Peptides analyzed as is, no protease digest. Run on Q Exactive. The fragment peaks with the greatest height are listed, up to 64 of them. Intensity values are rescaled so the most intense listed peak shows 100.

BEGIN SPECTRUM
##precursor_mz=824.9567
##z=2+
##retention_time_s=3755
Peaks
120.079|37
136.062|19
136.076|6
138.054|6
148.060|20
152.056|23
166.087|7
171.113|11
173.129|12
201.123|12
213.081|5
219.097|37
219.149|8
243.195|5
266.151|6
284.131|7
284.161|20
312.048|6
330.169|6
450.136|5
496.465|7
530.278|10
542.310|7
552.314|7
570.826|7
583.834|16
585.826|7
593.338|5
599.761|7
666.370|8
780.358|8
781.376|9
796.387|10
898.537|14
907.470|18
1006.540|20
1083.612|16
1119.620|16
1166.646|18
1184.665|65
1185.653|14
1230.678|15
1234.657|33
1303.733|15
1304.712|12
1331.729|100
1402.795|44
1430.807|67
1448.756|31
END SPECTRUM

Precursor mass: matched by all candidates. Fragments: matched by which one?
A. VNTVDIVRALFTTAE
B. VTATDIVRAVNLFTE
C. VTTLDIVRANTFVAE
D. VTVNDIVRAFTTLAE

C, that is, VTTLDIVRANTFVAE.

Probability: 99%
Ion assignments: y1 148.06 | y2 219.10 | y8 907.47 | y9 1006.54 | y10 1119.62 | y11 1234.66 | y13 1448.76 | b2 201.12 | b5 530.28 | b8 898.54 | b10 1083.61 | b10 2+ 542.31 | b11 1184.67 | b12 1331.73 | b12 2+ 666.37 | b13 1430.81 | b3-H2O 284.16 | b11-H2O 1166.65 | b11-H2O 2+ 583.83 | a2 173.13 | a12 1303.73 | internal VA 171.11 | internal TLD 330.17 | imm(F) 120.08